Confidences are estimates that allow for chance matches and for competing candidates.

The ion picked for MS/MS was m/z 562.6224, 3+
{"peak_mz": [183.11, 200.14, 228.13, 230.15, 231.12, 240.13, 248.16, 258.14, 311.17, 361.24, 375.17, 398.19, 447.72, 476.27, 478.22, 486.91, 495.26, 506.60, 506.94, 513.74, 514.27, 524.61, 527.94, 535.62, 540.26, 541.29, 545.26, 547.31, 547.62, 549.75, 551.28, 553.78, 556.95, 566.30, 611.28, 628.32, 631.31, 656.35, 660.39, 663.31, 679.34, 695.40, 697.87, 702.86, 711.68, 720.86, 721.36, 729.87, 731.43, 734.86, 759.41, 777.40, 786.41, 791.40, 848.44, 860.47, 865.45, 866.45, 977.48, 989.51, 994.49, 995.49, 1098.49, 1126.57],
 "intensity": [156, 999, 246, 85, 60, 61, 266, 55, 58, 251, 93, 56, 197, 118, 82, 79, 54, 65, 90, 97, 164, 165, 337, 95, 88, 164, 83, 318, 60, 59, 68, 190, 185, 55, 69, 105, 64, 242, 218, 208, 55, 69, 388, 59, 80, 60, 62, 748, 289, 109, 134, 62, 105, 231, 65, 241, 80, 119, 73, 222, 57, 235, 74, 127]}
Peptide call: NLM[Oxidation]GKHEEALADLTK - 0.99
Monoisotopic mass: 1684.8454 Da
Precursor error: -0.0 ppm
Explained intensity: 64%
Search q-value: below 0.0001
Neutral mass: 1684.845 Da
Annotation:
ion	m/z
a_2	200.14
y_13 2+	729.87
y_13-CH4SO 2+	697.87
y_5	547.31
y_7	731.43
y_2	248.16
y_3	361.24
b_2	228.13
y_12 2+	656.35
y_8	860.47
y_9	989.51
y_6	660.39
b_12 2+	663.31
parent-NH3 3+	556.95
y_14 3+	524.61
parent-CH4SO 3+	541.29
y_10	1126.57
y_4	476.27
y_14 2+	786.41
b_9 2+	513.74
b_3	375.17
y_2-H2O	230.15
b_8 2+	478.22
y_13 3+	486.91
y_13-H2O 2+ M+1	721.36
y_14-H2O 2+	777.40
y_13-H2O 2+	720.86
b_3-CH4SO	311.17
b_6-H2O	679.34
y_9 2+	495.26

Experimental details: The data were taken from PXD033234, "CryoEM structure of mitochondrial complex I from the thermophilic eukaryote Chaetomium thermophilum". Taxon: Thermochaetoides thermophila. Sample details: material: purified mitochondrial complex I. Proteolysis was carried out with trypsin. Spectra from Orbitrap Fusion Lumos, fragmentation method HCD.